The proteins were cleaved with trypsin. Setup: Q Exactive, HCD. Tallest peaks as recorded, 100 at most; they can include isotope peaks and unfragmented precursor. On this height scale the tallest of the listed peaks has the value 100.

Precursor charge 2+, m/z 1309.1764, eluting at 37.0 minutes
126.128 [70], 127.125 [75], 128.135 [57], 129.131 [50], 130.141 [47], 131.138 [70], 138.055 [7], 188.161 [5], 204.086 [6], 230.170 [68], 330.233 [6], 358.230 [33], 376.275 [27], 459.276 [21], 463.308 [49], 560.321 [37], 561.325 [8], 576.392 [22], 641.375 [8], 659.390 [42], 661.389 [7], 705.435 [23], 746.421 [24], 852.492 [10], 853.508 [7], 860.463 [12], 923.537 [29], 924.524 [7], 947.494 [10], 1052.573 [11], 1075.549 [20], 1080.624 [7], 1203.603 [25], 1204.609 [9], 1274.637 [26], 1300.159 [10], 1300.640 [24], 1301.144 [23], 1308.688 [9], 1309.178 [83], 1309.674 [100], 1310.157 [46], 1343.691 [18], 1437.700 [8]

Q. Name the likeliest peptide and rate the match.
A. [TMT6plex]-QTTVSNSQQAYQEAFEISK[TMT6plex]
Reliability: 99%
Could also be: nothing close

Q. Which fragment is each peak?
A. 126.128 tag reporter, 127.125 tag reporter, 128.135 tag reporter, 129.131 tag reporter, 130.141 tag reporter, 131.138 tag reporter, 230.170 cleaved tag, 330.233 a(1), 358.230 b(1), 376.275 y(1), 459.276 b(2), 463.308 y(2), 560.321 b(3), 561.325 b(3)+i, 576.392 y(3), 641.375 b(4)-H2O, 659.390 b(4), 705.435 y(4), 746.421 b(5), 852.492 y(5), 860.463 b(6), 923.537 y(6), 947.494 b(7), 1052.573 y(7), 1075.549 b(8), 1203.603 b(9), 1204.609 b(9)+i, 1274.637 b(10), 1300.159 parent-H2O(2+), 1300.640 parent-NH3(2+), 1301.144 parent-NH3(2+)+i, 1309.178 parent(2+), 1309.674 parent(2+)+i, 1343.691 y(9), 1437.700 b(11)

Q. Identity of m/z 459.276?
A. It is b(2) at m/z 459.276: the first 2 residues (QT), charge 1+.

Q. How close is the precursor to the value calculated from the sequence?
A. The theoretical m/z is 1309.1791, which gives an error of -2.1 ppm.

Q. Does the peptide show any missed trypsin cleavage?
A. Missed sites: 0.

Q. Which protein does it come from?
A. 14-3-3 protein beta/alpha (YWHAB, P31946), residues 141 to 159.